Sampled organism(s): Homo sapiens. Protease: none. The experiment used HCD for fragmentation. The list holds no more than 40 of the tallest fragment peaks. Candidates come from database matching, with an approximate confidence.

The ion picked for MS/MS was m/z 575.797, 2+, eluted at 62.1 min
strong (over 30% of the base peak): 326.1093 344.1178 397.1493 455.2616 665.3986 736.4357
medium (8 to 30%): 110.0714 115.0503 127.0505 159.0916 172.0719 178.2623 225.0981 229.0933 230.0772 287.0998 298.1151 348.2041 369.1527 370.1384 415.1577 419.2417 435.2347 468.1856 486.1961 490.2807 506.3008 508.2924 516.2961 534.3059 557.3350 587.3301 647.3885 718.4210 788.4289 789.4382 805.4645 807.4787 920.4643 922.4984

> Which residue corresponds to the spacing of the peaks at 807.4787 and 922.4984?
The residue matching the gap of 115.0197 is aspartate (D), residue mass 115.0269.

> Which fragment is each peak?
110.0714 -> imm. H, 115.0503 -> b2, 172.0719 -> b3, 225.0981 -> int(HS), 229.0933 -> b4, 230.0772 -> int(GGD), 287.0998 -> int(GGGD), 326.1093 -> b5-H2O, 344.1178 -> b5, 348.2041 -> int(PLH), 397.1493 -> b6-H2O, 415.1577 -> b6, 419.2417 -> int(APLH), 435.2347 -> int(PLHS), 455.2616 -> y4, 468.1856 -> b7-H2O, 486.1961 -> b7, 534.3059 -> int(PLHSV), 647.3885 -> y6-H2O, 665.3986 -> y6, 718.4210 -> y7-H2O, 736.4357 -> y7, 807.4787 -> y8, 922.4984 -> y9

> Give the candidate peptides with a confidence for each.
GGGGDAAPLHSVL
How sure: 0.99
Other contenders: none

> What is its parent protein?
Cytoplasmic dynein 1 heavy chain 1 (DYNC1H1, Q14204), residues 1770 to 1782.

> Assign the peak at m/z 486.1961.
The peak at m/z 486.1961 is the ion b7, which here means the first 7 residues (GGGGDAA), charge 1+.

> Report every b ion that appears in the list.
b2, b3, b4, b5, b6 and b7.

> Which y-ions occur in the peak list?
y4, y6, y7, y8 and y9.